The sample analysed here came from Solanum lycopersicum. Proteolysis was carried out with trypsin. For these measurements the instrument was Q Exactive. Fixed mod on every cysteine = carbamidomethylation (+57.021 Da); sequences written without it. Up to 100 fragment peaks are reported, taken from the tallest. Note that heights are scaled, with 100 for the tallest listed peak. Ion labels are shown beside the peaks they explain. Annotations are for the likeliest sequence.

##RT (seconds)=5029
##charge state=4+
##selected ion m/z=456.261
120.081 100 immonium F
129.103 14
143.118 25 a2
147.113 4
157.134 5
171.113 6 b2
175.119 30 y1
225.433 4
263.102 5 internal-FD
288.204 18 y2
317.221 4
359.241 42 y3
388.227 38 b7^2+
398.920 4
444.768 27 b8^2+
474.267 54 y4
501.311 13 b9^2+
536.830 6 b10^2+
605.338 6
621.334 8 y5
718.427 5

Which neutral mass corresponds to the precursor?
1821.015 Da, i.e. (m/z − 1.00728) × 4.

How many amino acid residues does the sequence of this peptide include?
Length: 16 residues.

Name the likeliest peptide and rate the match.
GILKPHELLAEFDAIR - secure, 99%

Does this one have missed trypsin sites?
No, none.

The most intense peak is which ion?
m/z 120.081 is identified as immonium F, representing the immonium ion of phenylalanine.

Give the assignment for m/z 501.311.
mz=501.311; ion=b9^2+; description=the first 9 residues (GILKPHELL), charge 2+